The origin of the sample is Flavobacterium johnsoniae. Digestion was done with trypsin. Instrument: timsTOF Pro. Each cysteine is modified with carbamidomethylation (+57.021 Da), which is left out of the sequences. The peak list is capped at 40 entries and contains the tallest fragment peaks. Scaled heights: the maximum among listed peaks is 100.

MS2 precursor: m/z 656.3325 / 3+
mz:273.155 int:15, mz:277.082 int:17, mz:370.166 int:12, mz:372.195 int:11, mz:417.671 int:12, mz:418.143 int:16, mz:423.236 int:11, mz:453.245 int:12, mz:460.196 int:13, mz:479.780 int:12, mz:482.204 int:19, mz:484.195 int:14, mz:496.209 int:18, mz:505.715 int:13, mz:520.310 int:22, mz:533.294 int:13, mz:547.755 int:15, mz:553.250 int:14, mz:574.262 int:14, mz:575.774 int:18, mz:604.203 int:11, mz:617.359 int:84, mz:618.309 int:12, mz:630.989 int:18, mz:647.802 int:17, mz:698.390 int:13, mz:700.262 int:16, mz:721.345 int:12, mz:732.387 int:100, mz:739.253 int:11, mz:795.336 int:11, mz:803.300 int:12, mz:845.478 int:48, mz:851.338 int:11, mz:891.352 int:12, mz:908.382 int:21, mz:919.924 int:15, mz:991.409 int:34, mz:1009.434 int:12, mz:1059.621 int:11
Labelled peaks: y(5) 520.310; y(6) 617.359; y(7) 732.387; y(8) 845.478; y(8)^2 423.236; y(9)^2 479.780; y(10) 1059.621; y(18)^2 919.924; b(8) 851.338; b(9) 908.382; b(10) 1009.434; b(12)^2 618.309; b(4)-H2O 370.166; b(8)-NH3^2 417.671; b(9)-NH3 891.352; b(10)-H2O 991.409; b(10)-H2O^2 496.209; b(11)-NH3^2 553.250; a(3) 273.155
Call: KDGSEYNGGTILDPTSGKK 0.90
Mods: none | Molecular formula: C83H135N23O32 | Intensity explained: 62% | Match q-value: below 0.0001 | Neutral mass: 1965.976 Da